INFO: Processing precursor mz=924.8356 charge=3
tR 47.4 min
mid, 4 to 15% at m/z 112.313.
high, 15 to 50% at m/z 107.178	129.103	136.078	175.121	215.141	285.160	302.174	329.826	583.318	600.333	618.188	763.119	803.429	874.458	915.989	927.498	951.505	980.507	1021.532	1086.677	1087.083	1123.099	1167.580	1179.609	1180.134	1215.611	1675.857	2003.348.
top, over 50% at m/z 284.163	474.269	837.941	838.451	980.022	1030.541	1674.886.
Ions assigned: y1 +R 175.121, y4 +PTT 474.269, y7 +TLD 803.429, y8 +A 874.458, y9 +F 1021.532, y15 1674.886, y15++ 837.941, y17++ +GV 915.989, y18++ +A 951.505, y19++ +G 980.022, y20++ +T 1030.541, y21++ +L 1087.083, y23++ +NA 1179.609, b3 +STL 302.174, b6 +LNA 600.333, b3-H2O 284.163, b6-NH3 583.318, TL internal 215.141
Plausible peptides: {"STLLNALTGAGVPAEDKLFATLDPTTR": "99%"}
Mods: none
Formula: C122H202N32O41
Monoisotopic mass: 2771.4705 Da
Mass error: +5.2 ppm
Share of listed intensity explained: 63%
Bonds covered: 13 of 26
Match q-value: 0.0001
From protein: GTPase HflX (hflX, A0A1M6GTI5)
Order not fixed by the main ion series: S1-L3, N5-A6, G11-V12, P13-L18, T21-D23, P24-T26

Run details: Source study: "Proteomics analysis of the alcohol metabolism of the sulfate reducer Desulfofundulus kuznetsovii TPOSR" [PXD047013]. The sample was obtained from Desulfofundulus sp. TPOSR. Experimental condition: strain: TPOSR (DSM 110707); genome: GCF_011393055.1; material: cells; treatment: lactate (20 mM) as electron donor; time: mid-exponential phase. Proteins were cut into peptides with trypsin. Fragmentation was carried out by HCD, with Orbitrap Exploris 480 as the instrument.